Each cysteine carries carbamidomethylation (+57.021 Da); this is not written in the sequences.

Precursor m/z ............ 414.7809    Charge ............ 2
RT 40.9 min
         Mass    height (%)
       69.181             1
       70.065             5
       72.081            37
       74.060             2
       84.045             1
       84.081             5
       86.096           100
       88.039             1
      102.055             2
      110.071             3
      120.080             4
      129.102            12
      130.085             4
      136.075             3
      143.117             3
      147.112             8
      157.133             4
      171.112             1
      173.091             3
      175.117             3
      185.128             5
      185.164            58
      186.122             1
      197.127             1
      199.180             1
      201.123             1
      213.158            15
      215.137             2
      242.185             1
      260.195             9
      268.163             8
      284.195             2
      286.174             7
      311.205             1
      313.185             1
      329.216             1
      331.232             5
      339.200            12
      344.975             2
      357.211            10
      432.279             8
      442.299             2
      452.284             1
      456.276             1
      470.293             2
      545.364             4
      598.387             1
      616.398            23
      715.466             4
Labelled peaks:
| m/z | ion |
|---|---|
| 147.11 | y(1) +K |
| 260.20 | y(2) +L |
| 331.23 | y(3) +A |
| 432.28 | y(4) +T |
| 545.36 | y(5) +L |
| 616.40 | y(6) +A |
| 715.47 | y(7) +V |
| 213.16 | b(2) +LV |
| 284.20 | b(3) +A |
| 129.10 | y(1)-H2O |
| 130.09 | y(1)-NH3 |
| 242.19 | y(2)-H2O |
| 598.39 | y(6)-H2O |
| 185.16 | a(2) |
| 143.12 | VA-CO internal |
| 157.13 | AL-CO internal |
| 171.11 | VA internal |
| 173.09 | TA internal |
| 185.13 | AL internal |
| 197.13 | LT-H2O internal |
| 215.14 | LT internal |
| 268.16 | ALT-H2O internal |
| 286.17 | ALT internal |
| 357.21 | ALTA internal |
| 72.08 | immonium V |
| 74.06 | immonium T |
| 84.08 | immonium K-NH3 |
| 86.10 | immonium L/I |
Peptide call: LVALTALK
ID confidence: 99%
Close rivals: nothing close
Modifications: none
Chemical formula: C39H73N9O10
Calculated monoisotopic mass: 827.5480 Da
Matched intensity: 87%
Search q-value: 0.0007
Protein: Importin N-terminal domain-containing protein (PHATRDRAFT_29967, B7G8T5)
Protein positions: 200-207
Species: Phaeodactylum tricornutum
Neutral mass: 827.547 Da

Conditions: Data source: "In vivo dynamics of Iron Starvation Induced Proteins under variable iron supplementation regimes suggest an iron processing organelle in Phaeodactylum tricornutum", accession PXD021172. This sample is of Phaeodactylum tricornutum origin. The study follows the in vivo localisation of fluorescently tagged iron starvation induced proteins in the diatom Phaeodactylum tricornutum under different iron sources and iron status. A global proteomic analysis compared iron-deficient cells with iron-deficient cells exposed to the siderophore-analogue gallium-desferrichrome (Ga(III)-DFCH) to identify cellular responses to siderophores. Peptides were generated by digestion with trypsin. The data come from Q Exactive Plus.